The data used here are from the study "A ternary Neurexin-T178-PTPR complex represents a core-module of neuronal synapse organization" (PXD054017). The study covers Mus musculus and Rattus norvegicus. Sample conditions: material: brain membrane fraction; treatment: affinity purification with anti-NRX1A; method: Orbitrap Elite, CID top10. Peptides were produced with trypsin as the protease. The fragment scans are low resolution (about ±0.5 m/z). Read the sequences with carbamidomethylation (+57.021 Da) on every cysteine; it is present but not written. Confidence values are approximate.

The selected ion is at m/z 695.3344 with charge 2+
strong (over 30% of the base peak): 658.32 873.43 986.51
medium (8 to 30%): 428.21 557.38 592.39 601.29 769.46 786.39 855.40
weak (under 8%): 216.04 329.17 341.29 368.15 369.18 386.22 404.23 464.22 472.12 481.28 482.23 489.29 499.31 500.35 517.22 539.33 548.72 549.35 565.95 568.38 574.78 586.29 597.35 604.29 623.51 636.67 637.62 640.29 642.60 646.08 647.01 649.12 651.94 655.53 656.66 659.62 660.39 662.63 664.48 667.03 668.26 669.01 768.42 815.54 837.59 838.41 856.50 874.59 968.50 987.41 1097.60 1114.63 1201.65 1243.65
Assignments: 873.43: y8+, 986.51: y9+, 658.32: y6+, 601.29: y11++, 786.39: y7+, 855.40: y8-H2O+, 428.21: y4+, 557.38: y5+, 769.46: y7-NH3+, 592.39: y11-H2O++, 968.50: y9-H2O+, 517.22: b5+, 768.42: y7-H2O+, 499.31: b5-H2O+, 1243.65: b12+, 386.22: b4-H2O+, 1114.63: y10+, 640.29: y6-H2O+, 1201.65: y11+, 341.29: y3+, 489.29: a5+, 586.29: b6-H2O+, 856.50: y8-H2O+ M+1, 604.29: b6+, 404.23: b4+, 651.94: y12++, 1097.60: y10-NH3+, 539.33: y5-H2O+, 987.41: y9+ M+1, 874.59: y8+ M+1
Proposed peptides: {"STSQLSQTESGHK": "high, 99%"}
Precursor error: +0.8 ppm | Share of listed intensity explained: 72% | Bonds covered: 11 of 12 | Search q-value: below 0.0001 | Measured neutral mass: 1388.654 Da | Stretches of unproven order: G11-H12